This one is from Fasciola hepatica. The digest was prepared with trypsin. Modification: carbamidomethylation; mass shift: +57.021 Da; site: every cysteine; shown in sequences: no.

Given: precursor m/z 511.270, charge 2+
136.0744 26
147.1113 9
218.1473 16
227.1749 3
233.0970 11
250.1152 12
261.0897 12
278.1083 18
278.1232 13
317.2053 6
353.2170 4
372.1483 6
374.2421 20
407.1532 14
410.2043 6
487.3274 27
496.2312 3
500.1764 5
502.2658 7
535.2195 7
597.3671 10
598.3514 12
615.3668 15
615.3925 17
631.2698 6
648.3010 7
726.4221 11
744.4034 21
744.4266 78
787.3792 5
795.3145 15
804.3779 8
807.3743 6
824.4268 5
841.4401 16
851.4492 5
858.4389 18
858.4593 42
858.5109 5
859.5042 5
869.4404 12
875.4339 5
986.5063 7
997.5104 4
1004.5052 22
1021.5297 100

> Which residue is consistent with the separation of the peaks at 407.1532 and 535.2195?
Gap of 128.0663 observed, consistent with residue mass 128.0586 for glutamine (Q).

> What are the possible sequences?
#1 YNEQLGVAK (almost certain)

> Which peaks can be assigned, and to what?
imm. Y (136.0744), y1 (147.1113), y2 (218.1473), a2 (250.1152), b2-NH3 (261.0897), b2 (278.1083), y4 (374.2421), b3 (407.1532), y5 (487.3274), p-H2O^2+ (502.2658), b4 (535.2195), y6-NH3 (598.3514), y6 (615.3925), b5-NH3 (631.2698), b5 (648.3010), y7-H2O (726.4221), y7 (744.4266), b7 (804.3779), y8-NH3 (841.4401), y8 (858.4593), b8 (875.4339), p (1021.5297)

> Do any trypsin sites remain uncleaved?
It has none.

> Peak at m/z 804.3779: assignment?
Ion: b7. m/z: 804.3779. Corresponds to the first 7 residues (YNEQLGV), charge 1+.

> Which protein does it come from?
Cathepsin L protein (Q6R018), residues 206 to 214 (not unique: other genes encoding it, 7).

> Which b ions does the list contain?
b2, b3, b4, b5, b7 and b8.